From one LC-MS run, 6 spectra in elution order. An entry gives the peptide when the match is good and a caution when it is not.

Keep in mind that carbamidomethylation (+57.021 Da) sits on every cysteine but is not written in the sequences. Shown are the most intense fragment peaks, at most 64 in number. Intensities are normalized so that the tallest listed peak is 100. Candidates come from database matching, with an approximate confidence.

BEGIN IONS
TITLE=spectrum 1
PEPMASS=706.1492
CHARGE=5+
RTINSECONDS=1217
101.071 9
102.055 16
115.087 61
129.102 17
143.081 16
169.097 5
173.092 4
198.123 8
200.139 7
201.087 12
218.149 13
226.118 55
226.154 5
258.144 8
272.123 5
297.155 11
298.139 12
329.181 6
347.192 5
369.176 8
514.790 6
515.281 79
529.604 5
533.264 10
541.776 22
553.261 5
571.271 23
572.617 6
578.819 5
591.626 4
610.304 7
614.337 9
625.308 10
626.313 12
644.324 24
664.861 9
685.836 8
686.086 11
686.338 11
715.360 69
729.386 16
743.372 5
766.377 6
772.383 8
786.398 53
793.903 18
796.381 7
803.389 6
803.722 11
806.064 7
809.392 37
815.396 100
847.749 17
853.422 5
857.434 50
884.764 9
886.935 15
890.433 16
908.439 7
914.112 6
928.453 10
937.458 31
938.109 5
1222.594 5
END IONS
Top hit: AKEKDKKAEGAATEEEGTPKESEPQAAAEPAEAK as its M+1 isotope, probability 0.90
Modifications: none
Matched intensity: 87%
Precursor neutral mass: 3525.710 Da (M+1 peak)
Marked peaks:
218.149 → y2
347.192 → y3
515.281 → y5
258.144 → y5++
644.324 → y6
715.360 → y7
786.398 → y8
857.434 → y9
541.776 → y11++
200.139 → b2
329.181 → b3
514.790 → b9++
578.819 → b11++
614.337 → b12++
664.861 → b13++
729.386 → b14++
793.903 → b15++
529.604 → b15+++
572.617 → b16+++
886.935 → b17++
591.626 → b17+++
937.458 → b18++
625.308 → b18+++
743.372 → b21+++
772.383 → b22+++
1222.594 → b23++
815.396 → b23+++
847.749 → b24+++
890.433 → b25+++
914.112 → b26+++
129.102 → y1-H2O
626.313 → y6-H2O
533.264 → y11-NH3++
928.453 → b18-H2O++
115.087 → internal AA-CO
143.081 → internal AA
169.097 → internal PA
173.092 → internal AT
198.123 → internal PQ-CO
201.087 → internal AE
226.118 → internal PQ
226.154 → internal PK
272.123 → internal AAE
297.155 → internal PQA
298.139 → internal AEP
369.176 → internal AAEP
571.271 → internal PKESE
101.071 → Imm-Q
102.055 → Imm-E

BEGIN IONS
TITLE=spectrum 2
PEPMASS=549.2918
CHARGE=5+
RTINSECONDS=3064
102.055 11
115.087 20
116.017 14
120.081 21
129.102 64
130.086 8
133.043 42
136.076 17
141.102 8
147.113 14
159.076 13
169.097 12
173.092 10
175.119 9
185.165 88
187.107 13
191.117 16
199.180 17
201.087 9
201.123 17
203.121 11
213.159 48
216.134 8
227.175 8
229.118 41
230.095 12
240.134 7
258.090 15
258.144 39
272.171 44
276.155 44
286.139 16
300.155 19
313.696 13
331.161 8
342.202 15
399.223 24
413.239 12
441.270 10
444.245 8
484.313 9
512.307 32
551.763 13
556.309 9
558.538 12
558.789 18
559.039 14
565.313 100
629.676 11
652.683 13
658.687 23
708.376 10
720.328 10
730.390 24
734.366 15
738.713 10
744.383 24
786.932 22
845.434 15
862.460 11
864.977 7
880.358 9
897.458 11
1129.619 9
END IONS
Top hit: VLLDAPCSGTGVISKDPAVKTNKDEK, probability 0.99
Modifications: only the fixed ones
Matched intensity: 71%
Precursor neutral mass: 2741.423 Da
Marked peaks:
147.113 → y1
276.155 → y2
734.366 → y6
862.460 → y7
1129.619 → y10
565.313 → y10++
730.390 → y13++
786.932 → y14++
864.977 → y16++
629.676 → y18+++
658.687 → y19+++
744.383 → y21+++
213.159 → b2
441.270 → b4
512.307 → b5
129.102 → y1-H2O
130.086 → y1-NH3
258.144 → y2-H2O
845.434 → y7-NH3
556.309 → y10-H2O++
185.165 → a2
484.313 → a5
141.102 → internal AP-CO
159.076 → internal GT
169.097 → internal AP
199.180 → internal LL-CO
201.123 → internal IS
216.134 → internal SK
227.175 → internal LL
229.118 → internal LD
230.095 → internal PC-CO
258.090 → internal PC
300.155 → internal LDA
331.161 → internal SKD
342.202 → internal LLD
413.239 → internal LLDA
444.245 → internal ISKD
102.055 → Imm-E
133.043 → Imm-C(cam)

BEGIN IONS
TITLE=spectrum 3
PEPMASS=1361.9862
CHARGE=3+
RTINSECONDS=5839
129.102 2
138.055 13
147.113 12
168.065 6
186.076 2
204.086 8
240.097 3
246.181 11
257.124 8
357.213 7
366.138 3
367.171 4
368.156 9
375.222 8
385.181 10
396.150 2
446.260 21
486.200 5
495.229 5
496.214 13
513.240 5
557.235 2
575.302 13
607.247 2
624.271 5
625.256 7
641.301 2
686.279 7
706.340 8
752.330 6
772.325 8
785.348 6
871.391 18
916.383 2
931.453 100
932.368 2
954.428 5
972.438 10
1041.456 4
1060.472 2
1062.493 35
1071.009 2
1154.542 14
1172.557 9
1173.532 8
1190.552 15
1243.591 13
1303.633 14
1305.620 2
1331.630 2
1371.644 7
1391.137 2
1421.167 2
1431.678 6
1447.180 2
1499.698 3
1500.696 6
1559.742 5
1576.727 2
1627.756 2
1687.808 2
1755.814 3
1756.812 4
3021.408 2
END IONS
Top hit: TQHEEFVTSLAQQQQQQQQQQQQLQMPQMEAEVK as its M+1 isotope, probability 0.75; alternatively TQHEEFVTSLAQQQQ[Deamidated]QQQQQQQQLQMPQMEAEVK, probability 0.05
Precursor neutral mass: 4082.937 Da (M+1 peak)
Marked peaks (top candidate):
147.113 → y1
246.181 → y2
375.222 → y3
446.260 → y4
575.302 → y5
706.340 → y6
931.453 → y8
1062.493 → y9
1190.552 → y10
1303.633 → y11
1431.678 → y12
1559.742 → y13
1687.808 → y14
367.171 → b3
496.214 → b4
625.256 → b5
772.325 → b6
871.391 → b7
972.438 → b8
1172.557 → b10
1243.591 → b11
1371.644 → b12
1499.698 → b13
1627.756 → b14
1755.814 → b15
1447.180 → b24++
3021.408 → b25
1576.727 → b26++
129.102 → y1-H2O
357.213 → y3-H2O
1173.532 → y10-NH3
240.097 → b4-NH3++
607.247 → b5-H2O
954.428 → b8-H2O
1041.456 → b9-H2O
1154.542 → b10-H2O
257.124 → internal QQ
385.181 → internal QQQ
396.150 → internal HEE
486.200 → internal PQME
513.240 → internal QQQQ
557.235 → internal PQMEA
686.279 → internal PQMEAE
1500.696 → b13 isotope
1756.812 → b15 isotope

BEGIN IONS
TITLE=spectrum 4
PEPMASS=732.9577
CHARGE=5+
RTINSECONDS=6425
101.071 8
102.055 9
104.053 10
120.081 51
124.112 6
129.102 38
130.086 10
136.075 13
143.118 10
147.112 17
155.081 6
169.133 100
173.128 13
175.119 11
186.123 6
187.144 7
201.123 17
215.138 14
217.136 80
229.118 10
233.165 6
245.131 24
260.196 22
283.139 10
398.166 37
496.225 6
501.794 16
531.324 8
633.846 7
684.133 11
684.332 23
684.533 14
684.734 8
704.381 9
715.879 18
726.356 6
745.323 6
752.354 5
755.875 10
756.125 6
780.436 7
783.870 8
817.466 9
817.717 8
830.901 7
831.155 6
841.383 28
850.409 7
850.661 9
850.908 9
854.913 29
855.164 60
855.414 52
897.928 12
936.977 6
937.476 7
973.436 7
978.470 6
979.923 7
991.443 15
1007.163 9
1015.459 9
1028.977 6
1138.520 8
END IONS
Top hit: LMPGQDPEKTIGDMFQNQDRNQDGKITVDELK, probability 0.90
Modifications: none
Matched intensity: 49%
Precursor neutral mass: 3659.752 Da
Marked peaks:
147.112 → y1
260.196 → y2
704.381 → y6
817.466 → y7
501.794 → y9++
936.977 → y16++
817.717 → y21+++
855.414 → y22+++
1007.163 → y26+++
684.133 → y30^5
245.131 → b2
129.102 → y1-H2O
130.086 → y1-NH3
978.470 → b9-H2O
217.136 → a2
283.139 → internal PGQ
398.166 → internal PGQD
101.071 → Imm-Q
102.055 → Imm-E
104.053 → Imm-M
120.081 → Imm-F
684.332 → y30^5 isotope
684.533 → y30^5 2nd isotope
684.734 → y30^5 3rd isotope
937.476 → y16++ isotope

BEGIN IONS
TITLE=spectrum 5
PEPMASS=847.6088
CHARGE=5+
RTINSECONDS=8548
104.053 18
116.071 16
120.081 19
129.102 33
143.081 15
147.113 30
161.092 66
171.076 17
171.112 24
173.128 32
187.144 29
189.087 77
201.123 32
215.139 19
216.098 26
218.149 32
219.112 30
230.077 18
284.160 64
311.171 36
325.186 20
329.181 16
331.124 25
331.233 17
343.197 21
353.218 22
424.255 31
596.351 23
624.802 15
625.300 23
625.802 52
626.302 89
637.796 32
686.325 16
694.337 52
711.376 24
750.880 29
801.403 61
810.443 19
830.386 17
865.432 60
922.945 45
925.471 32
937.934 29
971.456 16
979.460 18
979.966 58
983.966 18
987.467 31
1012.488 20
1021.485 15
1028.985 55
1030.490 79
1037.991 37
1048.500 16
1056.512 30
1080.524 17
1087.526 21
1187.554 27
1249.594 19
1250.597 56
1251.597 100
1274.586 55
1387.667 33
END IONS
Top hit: TSLGPNGLDKMMVDKDGDVTVTNDGATILSMMDVDHQIAK as its M+1 isotope, probability 0.90
Modifications: none
Matched intensity: 66%
Precursor neutral mass: 4233.008 Da (M+1 peak)
Marked peaks:
147.113 → y1
218.149 → y2
331.233 → y3
596.351 → y5
711.376 → y6
810.443 → y7
925.471 → y8
1056.512 → y9
1187.554 → y10
1274.586 → y11
637.796 → y11++
1387.667 → y12
694.337 → y12++
750.880 → y13++
801.403 → y14++
865.432 → y16++
922.945 → y17++
979.966 → y18++
1030.490 → y19++
189.087 → b2
937.934 → b18++
987.467 → b19++
1037.991 → b20++
1087.526 → b21++
129.102 → y1-H2O
201.123 → y2-NH3
971.456 → y18-NH3++
1021.485 → y19-H2O++
171.076 → b2-H2O
284.160 → b3-H2O
1028.985 → b20-H2O++
161.092 → a2
171.112 → internal LG
187.144 → internal TI-CO
215.139 → internal TI
216.098 → internal TN
230.077 → internal ND
331.124 → internal TND
343.197 → internal VDK
104.053 → Imm-M

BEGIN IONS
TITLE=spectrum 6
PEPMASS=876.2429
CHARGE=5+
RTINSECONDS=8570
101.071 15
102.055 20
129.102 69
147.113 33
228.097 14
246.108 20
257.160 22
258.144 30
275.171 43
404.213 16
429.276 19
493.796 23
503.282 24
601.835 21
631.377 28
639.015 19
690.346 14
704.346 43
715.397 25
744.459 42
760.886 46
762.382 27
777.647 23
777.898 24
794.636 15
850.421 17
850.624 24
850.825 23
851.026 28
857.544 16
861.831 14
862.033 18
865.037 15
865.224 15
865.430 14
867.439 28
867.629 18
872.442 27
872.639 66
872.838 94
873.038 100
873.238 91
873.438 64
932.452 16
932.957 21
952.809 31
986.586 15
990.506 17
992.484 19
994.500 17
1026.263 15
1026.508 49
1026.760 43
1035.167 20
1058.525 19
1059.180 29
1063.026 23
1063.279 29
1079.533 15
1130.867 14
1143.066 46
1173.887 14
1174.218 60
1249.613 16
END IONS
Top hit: KGEKEQQEAIEHIDEVQNEIDRLNEQASEEILKVEQK as its M+1 isotope, probability 0.85
Modifications: none
Matched intensity: 64%
Precursor neutral mass: 4376.178 Da (M+1 peak)
Marked peaks:
147.113 → y1
275.171 → y2
404.213 → y3
503.282 → y4
631.377 → y5
744.459 → y6
857.544 → y7
429.276 → y7++
986.586 → y8
493.796 → y8++
601.835 → y10++
952.809 → y24+++
990.506 → y25+++
850.421 → y36^5
704.346 → b12++
760.886 → b13++
932.452 → b16++
992.484 → b25+++
1035.167 → b26+++
1130.867 → b29+++
1173.887 → b30+++
129.102 → y1-H2O
257.160 → y2-H2O
258.144 → y2-NH3
872.442 → precursor-H2O^5
872.639 → precursor-NH3^5
101.071 → Imm-Q
102.055 → Imm-E
850.624 → y36^5 isotope
850.825 → y36^5 2nd isotope
851.026 → y36^5 3rd isotope
872.838 → precursor-NH3^5 isotope
873.038 → precursor-NH3^5 2nd isotope
873.238 → precursor-NH3^5 3rd isotope
932.957 → b16++ isotope
1174.218 → b30+++ isotope

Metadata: The sample material stems from Homo sapiens. Sample conditions: method: strong cation exchange fractionation; extract: strong cation exchange peptide fraction; fraction: SCX fraction 5. The proteins were cleaved with trypsin. Fragmentation mode: HCD.